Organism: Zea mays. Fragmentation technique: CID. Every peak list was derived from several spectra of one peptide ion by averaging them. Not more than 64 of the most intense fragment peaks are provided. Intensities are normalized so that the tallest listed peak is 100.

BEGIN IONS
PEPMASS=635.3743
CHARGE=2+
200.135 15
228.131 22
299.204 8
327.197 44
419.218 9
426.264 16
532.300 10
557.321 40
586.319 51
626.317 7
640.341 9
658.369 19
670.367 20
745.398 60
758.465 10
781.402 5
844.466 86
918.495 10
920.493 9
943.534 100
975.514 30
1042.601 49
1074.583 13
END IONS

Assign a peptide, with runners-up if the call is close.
{"NLVVVSTPELAK": 0.99}

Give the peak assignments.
[(557.321, "y(5)"), (658.369, "y(6)"), (745.398, "y(7)"), (844.466, "y(8)"), (943.534, "y(9)"), (1042.601, "y(10)"), (228.131, "b(2)"), (327.197, "b(3)"), (426.264, "b(4)"), (200.135, "a(2)"), (299.204, "a(3)")]

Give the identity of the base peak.
That's y(9) at m/z 943.534, in other words the last 9 residues (VVSTPELAK), charge 1+.

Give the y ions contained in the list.
y5, y6, y7, y8, y9 and y10.

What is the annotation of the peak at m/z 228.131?
The peak at m/z 228.131 comes from b(2), that is, the first 2 residues (NL), charge 1+.